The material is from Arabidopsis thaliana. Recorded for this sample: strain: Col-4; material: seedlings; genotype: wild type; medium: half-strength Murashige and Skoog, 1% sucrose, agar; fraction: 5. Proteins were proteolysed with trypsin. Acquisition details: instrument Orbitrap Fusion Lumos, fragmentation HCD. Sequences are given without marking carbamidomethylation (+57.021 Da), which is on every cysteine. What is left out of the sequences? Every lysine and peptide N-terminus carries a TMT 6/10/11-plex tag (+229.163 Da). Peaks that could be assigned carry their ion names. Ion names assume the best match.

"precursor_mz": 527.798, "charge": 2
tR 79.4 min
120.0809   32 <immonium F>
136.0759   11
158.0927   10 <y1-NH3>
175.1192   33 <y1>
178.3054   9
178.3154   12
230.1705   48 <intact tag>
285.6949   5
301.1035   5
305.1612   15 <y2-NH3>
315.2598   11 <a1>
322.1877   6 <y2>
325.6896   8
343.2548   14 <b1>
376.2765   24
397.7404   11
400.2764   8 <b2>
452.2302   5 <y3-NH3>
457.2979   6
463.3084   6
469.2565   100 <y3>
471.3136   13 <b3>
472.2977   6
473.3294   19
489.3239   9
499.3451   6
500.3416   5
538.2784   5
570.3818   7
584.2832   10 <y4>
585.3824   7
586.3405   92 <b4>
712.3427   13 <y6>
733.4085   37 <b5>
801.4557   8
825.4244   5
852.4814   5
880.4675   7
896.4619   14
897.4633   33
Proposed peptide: LGADFFR, secure, 99%
Elemental formula: C47[13C]4H76N11[15N]O12; Monoisotopic mass: 1053.5810 Da; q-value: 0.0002